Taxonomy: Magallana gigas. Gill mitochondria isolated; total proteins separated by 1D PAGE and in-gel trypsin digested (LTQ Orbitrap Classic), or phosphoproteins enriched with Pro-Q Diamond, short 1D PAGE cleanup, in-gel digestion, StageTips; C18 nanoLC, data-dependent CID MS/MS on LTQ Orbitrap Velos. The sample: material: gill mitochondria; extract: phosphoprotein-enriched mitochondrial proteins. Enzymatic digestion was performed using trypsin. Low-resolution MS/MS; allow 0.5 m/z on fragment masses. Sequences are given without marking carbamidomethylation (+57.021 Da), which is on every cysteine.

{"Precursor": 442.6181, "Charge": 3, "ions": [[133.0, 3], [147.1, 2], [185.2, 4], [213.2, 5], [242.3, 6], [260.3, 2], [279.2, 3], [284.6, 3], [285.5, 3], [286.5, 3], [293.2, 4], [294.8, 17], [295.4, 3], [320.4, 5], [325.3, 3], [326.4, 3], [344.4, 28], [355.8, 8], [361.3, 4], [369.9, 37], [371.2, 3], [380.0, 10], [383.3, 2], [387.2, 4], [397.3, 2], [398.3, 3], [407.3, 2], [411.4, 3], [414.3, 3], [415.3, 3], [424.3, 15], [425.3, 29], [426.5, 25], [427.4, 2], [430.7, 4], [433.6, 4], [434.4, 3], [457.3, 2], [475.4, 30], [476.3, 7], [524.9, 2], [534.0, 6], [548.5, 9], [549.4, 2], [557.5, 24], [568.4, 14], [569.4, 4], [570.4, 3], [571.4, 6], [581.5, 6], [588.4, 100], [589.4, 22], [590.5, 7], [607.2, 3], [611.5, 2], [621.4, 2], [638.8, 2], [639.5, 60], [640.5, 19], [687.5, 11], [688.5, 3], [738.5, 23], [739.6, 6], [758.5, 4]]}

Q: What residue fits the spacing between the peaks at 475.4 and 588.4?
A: The separation is 113.0, consistent with leucine or isoleucine (L/I) at residue mass 113.1.

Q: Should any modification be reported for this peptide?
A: No.

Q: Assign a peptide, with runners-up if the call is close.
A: VLLLEAVINTIK
Estimated probability: 0.99
Close rivals: none close

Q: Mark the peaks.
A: [(588.4, "y5"), (639.5, "b6"), (369.9, "b7++"), (475.4, "y4"), (344.4, "y6++"), (557.5, "y10++"), (738.5, "b7"), (589.4, "y5 13C"), (640.5, "b6 13C"), (294.8, "y5++"), (568.4, "b5"), (687.5, "y6"), (380.0, "y7++"), (548.5, "y10-H2O++"), (476.3, "y4 13C"), (739.6, "b7 13C"), (213.2, "b2"), (758.5, "y7"), (185.2, "a2"), (569.4, "b5 13C"), (688.5, "y6 13C"), (147.1, "y1"), (457.3, "y4-H2O")]